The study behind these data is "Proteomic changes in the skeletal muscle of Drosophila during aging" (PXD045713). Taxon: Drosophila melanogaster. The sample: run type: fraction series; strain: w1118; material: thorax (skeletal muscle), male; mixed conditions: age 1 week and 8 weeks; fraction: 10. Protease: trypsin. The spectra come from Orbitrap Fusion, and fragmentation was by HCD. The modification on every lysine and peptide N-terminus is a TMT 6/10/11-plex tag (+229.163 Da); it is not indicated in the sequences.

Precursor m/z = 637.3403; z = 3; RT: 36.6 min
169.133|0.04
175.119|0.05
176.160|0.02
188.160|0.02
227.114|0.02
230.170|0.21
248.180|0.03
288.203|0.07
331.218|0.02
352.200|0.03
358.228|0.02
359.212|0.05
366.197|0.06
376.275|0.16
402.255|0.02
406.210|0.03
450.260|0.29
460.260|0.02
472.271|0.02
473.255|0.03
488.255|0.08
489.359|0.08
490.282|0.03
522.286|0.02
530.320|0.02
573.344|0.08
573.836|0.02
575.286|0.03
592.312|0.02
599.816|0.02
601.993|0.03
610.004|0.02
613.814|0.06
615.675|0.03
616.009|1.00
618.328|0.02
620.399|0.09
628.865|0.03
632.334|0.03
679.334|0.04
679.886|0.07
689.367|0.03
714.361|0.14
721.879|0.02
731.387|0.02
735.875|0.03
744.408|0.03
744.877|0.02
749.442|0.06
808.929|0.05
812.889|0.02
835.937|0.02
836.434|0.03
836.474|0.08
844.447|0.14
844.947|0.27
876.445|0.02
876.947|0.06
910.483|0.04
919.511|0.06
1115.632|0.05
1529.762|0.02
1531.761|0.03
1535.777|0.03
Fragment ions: 230.17 (tag ion), 331.22 (a1), 359.21 (b1), 366.20 (b4++), 376.28 (y1), 406.21 (b5-NH3++), 460.26 (a2), 488.26 (b2), 489.36 (y2), 575.29 (b3), 616.01 (p-CH4SO+++), 620.40 (y3), 714.36 (b4-NH3), 731.39 (b4), 749.44 (y4), 836.47 (y5), 910.48 (b6-NH3), 919.51 (y6-CH4SO), 1115.63 (y8-CH4SO)
Proposed sequence: EESRPVM(ox)SEMIK
Est. probability: 99%
Precursor error: -3.3 ppm
Share of listed intensity explained: 53%
Cleavages seen: 9 of 11
Organism: Drosophila melanogaster
Precursor neutral mass: 1908.999 Da